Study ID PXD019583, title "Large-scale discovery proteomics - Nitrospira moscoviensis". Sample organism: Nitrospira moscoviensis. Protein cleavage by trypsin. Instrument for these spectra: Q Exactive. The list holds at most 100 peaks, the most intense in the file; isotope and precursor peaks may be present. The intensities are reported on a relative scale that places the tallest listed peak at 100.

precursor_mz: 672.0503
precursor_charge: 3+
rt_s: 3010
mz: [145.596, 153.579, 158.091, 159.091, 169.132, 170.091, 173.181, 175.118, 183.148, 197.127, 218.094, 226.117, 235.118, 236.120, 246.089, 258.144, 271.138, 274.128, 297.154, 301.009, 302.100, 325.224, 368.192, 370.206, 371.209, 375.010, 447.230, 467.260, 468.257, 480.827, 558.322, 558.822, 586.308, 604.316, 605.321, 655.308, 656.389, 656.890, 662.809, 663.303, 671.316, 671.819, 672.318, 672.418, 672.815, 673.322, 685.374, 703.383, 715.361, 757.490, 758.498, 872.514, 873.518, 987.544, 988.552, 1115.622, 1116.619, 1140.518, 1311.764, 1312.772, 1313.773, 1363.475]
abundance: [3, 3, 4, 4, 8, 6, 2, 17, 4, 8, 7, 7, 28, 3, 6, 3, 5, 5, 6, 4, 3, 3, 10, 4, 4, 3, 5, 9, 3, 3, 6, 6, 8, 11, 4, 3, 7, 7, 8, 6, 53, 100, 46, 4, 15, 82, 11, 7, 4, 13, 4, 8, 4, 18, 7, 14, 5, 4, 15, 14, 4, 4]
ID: HPGAAAVVPVKDDGTVVLIR, fairly confident, 90%
Modifications: none; Elemental formula: C90H152N26O26; Calculated mass: 2013.1371 Da; Share of listed intensity explained: 43%; Bonds covered: 8 of 19; Precursor neutral mass: 2013.129 Da
Peak annotations: 235.118 b2; 987.544 y9; 175.118 y1; 1311.764 y12; 1312.772 y12 iso1; 1115.622 y10; 757.490 y7; 604.316 b7; 685.374 b8-H2O; 368.192 int(PGAAA); 467.260 int(PGAAAV); 586.308 b7-H2O; 197.127 int(VP); 872.514 y8; 169.132 int(VP-CO); 656.890 y12++ iso1; 703.383 b8; 226.117 int(PGA); 988.552 y9 iso1; 656.389 y12++; 297.154 int(PGAA); 558.322 y10++; 558.822 y10++ iso1; 1116.619 y10 iso1; 274.128 b3-H2O; 271.138 int(GAAA); 1313.773 y12 iso2; 758.498 y7 iso1; 873.518 y8 iso1; 605.321 b7 iso1; 158.091 y1-NH3; 325.224 int(PVK); 258.144 int(GTV); 236.120 b2 iso1